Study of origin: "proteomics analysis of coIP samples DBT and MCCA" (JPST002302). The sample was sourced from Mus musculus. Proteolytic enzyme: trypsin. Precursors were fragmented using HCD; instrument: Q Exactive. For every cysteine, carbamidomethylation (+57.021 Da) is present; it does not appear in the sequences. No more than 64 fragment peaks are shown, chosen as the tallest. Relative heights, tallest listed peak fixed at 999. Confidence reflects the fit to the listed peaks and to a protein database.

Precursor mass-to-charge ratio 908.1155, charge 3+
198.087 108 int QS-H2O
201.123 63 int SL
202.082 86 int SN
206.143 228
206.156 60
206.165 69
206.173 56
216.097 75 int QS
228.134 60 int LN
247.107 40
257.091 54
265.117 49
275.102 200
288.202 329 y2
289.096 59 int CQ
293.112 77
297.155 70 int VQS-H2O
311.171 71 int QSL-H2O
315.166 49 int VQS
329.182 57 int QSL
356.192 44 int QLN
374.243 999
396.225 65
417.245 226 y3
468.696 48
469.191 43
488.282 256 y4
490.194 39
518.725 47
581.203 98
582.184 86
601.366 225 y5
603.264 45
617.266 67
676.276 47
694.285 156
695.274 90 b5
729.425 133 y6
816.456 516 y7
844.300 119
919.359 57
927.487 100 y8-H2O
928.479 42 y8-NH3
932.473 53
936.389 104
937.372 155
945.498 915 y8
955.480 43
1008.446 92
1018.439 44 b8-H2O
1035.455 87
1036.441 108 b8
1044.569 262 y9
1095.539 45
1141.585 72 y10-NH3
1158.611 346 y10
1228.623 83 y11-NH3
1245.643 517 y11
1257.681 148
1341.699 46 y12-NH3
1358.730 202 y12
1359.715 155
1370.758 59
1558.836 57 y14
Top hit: [Carbamyl]-YSCQLNQVQSLISNVESQLAEIR
Confidence: 60%
Competing matches: none